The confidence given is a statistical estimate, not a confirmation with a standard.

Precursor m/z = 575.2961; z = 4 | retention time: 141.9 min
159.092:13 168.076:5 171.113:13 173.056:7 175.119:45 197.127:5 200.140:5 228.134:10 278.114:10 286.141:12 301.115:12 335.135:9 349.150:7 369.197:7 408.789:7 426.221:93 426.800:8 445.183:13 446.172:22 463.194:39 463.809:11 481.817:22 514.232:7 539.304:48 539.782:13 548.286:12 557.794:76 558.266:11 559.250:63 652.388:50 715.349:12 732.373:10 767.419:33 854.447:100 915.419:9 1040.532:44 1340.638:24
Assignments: imm(W) (159.092); b(2)-H2O (168.076); GI internal (171.113); GD internal (173.056); y(1) (175.119); NI-CO internal (200.140); NI internal (228.134); YN internal (278.114); IGD internal (286.141); GDQ internal (301.115); GYN internal (335.135); b(3) (349.150); y(3) (369.197); y(4) (426.221); b(4)-H2O (445.183); b(4)-NH3 (446.172); b(4) (463.194); y(5) (539.304); b(5)-H2O (558.266); b(5)-NH3 (559.250); y(6) (652.388); b(7)-NH3 (715.349); b(7) (732.373); y(7) (767.419); y(8) (854.447); y(9) (1040.532); y(12) (1340.638)
Possible identities:
1. QGYNIVGIIGDQWSDLLGGHR - 99%
Mods: none; Formula: C102H156N30O31; Explained intensity: 81%; Bonds covered: 12 of 20; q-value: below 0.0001

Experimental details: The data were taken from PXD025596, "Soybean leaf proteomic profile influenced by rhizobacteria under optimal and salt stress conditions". Biological source: Glycine max. Soybean seeds were inoculated with the rhizobacteria Rhizobium sp. SL42, Hydrogenophaga sp. SL48, or both, with or without Bradyrhizobium japonicum, and grown under optimal or 150 mM NaCl conditions. Leaf proteomes were compared between inoculated and control plants to study growth promotion and salt stress responses. Sample conditions: material: leaf; setting: growth chamber, vermiculite; time: 28 days after planting. Digest: trypsin. Acquired on Q Exactive HF.